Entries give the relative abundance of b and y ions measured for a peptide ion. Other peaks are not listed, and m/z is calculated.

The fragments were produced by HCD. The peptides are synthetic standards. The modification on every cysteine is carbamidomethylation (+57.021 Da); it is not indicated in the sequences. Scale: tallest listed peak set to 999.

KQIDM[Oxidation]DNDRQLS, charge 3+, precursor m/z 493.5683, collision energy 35
106.050: 825 y1
219.134: 128 y2
243.140: 58 b4(2+)
257.161: 93 b2
316.657: 58 b5(2+)
370.245: 372 b3
485.272: 372 b4
503.294: 116 y4
566.756: 383 b9(2+)
618.321: 256 y5
630.786: 999 b10(2+)
632.307: 128 b5
687.328: 232 b11(2+)
732.363: 105 y6
747.334: 58 b6
847.390: 174 y7
976.404: 46 b8

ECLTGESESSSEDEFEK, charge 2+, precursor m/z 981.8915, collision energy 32
147.113: 136 y1
276.155: 121 y2
290.081: 999 b2
403.165: 242 b3
423.224: 242 y3
504.212: 121 b4
552.266: 318 y4
561.234: 61 b5
667.293: 348 y5
690.276: 30 b6
796.336: 197 y6
883.368: 348 y7
970.400: 409 y8
1057.432: 681 y9
1186.475: 333 y10
1273.507: 893 y11
1402.549: 257 y12
1459.571: 757 y13
1560.618: 636 y14
1673.702: 166 y15

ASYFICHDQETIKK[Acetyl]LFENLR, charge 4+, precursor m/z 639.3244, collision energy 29
159.076: 210 b2
175.119: 40 y1
322.140: 30 b3
402.246: 60 y3
469.208: 20 b4
481.277: 60 y7(2+)
531.289: 110 y4
545.324: 100 y8(2+)
601.866: 30 y9(2+)
604.992: 90 y14(3+)
658.335: 410 y15(3+)
678.357: 270 y5
696.030: 549 y16(3+)
716.912: 50 y11(2+)
745.053: 999 y17(3+)
780.941: 70 y12(2+)
791.441: 260 y6
794.060: 30 b19(3+)
799.407: 519 y18(3+)
828.418: 350 y19(3+)
838.454: 160 y13(2+)
906.984: 260 y14(2+)
961.547: 260 y7
986.999: 310 y15(2+)
1043.541: 100 y16(2+)
1089.641: 90 y8

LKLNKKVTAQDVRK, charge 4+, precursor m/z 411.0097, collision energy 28
147.113: 43 y1
201.645: 420 y3(2+)
242.186: 101 b2
259.158: 29 y4(2+)
303.214: 72 y2
323.188: 29 y5(2+)
348.877: 58 y9(3+)
355.270: 29 b3
358.706: 72 y6(2+)
363.255: 43 b6(2+)
375.577: 14 b10(3+)
402.282: 217 y3
409.230: 188 y7(2+)
412.789: 43 b7(2+)
413.919: 14 b11(3+)
429.589: 101 y11(3+)
458.764: 217 y8(2+)
463.313: 29 b8(2+)
467.284: 999 y12(3+)
498.832: 72 b9(2+)
498.975: 43 b13(3+)
509.982: 782 y13(3+)
517.309: 203 y4
522.812: 101 y9(2+)
586.859: 72 y10(2+)
597.408: 14 b5
620.375: 87 b11(2+)
643.881: 87 y11(2+)
645.368: 72 y5
700.423: 43 y12(2+)
716.405: 43 y6
817.453: 43 y7
916.521: 14 y8

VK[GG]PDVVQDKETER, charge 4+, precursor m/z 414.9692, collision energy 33
171.610: 50 b2(2+)
175.119: 539 y1
304.162: 150 y2
331.677: 150 y5(2+)
342.214: 380 b2
389.190: 190 y6(2+)
405.209: 699 y3
439.221: 659 y11(3+)
453.220: 280 y7(2+)
502.754: 779 y8(2+)
534.252: 969 y4
552.288: 539 y9(2+)
554.293: 270 b4
609.802: 999 y10(2+)
653.362: 340 b5
658.328: 490 y11(2+)
662.347: 669 y5
777.374: 909 y6
905.432: 779 y7
1004.501: 430 y8
1103.569: 50 y9
1218.596: 70 y10

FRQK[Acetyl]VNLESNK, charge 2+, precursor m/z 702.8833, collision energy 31
147.113: 280 y1
261.156: 310 y2
304.177: 70 b2
348.188: 579 y3
351.208: 40 b5(2+)
408.230: 150 b6(2+)
432.235: 50 b3
464.772: 180 b7(2+)
477.230: 170 y4
529.293: 40 b8(2+)
572.809: 20 b9(2+)
590.314: 90 y5
602.341: 160 b4
629.349: 10 y10(2+)
701.409: 350 b5
704.357: 140 y6
803.426: 70 y7
815.452: 460 b6
928.536: 370 b7
973.531: 50 y8
1057.579: 999 b8
1101.590: 50 y9
1144.611: 350 b9
1258.654: 290 b10

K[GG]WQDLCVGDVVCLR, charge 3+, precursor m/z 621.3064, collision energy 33
175.119: 70 y1
288.203: 40 y2
336.659: 30 b4(2+)
393.201: 30 b5(2+)
429.224: 60 b2
448.234: 200 y3
473.216: 20 b6(2+)
539.263: 10 y9(2+)
547.302: 430 y4
557.283: 70 b3
646.370: 300 y5
672.310: 190 b4
761.397: 250 y6
785.394: 260 b5
818.419: 999 y7
917.487: 300 y8
945.425: 220 b6
1044.493: 30 b7
1077.518: 70 y9
1216.542: 50 b9